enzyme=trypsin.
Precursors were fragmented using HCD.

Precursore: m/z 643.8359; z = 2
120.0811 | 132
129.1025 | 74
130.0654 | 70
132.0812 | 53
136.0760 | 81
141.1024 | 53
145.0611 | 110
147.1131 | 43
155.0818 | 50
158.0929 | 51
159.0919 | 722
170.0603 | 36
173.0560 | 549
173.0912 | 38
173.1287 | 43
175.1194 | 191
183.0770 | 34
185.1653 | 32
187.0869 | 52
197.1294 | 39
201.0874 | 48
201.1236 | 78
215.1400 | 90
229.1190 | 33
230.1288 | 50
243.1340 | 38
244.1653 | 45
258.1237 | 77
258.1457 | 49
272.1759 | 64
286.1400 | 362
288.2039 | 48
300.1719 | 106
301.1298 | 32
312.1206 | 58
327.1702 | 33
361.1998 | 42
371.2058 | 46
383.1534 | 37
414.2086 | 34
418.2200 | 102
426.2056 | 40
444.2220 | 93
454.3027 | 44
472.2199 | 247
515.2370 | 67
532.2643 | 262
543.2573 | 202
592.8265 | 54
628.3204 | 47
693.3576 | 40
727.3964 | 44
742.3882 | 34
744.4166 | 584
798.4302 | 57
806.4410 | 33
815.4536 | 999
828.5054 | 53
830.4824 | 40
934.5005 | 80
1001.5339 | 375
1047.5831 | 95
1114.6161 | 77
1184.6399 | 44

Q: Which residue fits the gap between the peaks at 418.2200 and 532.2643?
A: The distance between the peaks is 114.0443, which fits the residue mass of asparagine (N), 114.0429.

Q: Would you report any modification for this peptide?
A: Yes. To report: carbamylation on the N-terminus.

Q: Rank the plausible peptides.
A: [Carbamyl]-ELWAVLNGWR
Match confidence: 99%

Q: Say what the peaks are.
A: 815.4536 y7 | 159.0919 imm(W) | 744.4166 y6 | 173.0560 b1 | 1001.5339 y8 | 286.1400 b2 | 532.2643 y4 | 472.2199 b3 | 543.2573 b4 | 175.1194 y1 | 145.0611 a1 | 300.1719 internal-LW | 418.2200 y3 | 444.2220 a3 | 258.1237 internal-WA | 1114.6161 y9 | 515.2370 y4-NH3 | 272.1759 internal-LW-CO | 798.4302 y7-NH3 | 158.0929 y1-NH3 | 230.1288 internal-WA-CO | 258.1457 a2 | 628.3204 y5-NH3 | 371.2058 internal-LWA | 727.3964 y6-NH3 | 361.1998 y2

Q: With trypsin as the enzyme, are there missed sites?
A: Count: 0.

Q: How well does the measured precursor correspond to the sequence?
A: Calc. m/z 643.8357, error +0.4 ppm.

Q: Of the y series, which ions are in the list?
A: y1, y2, y3, y4, y6, y7, y8 and y9.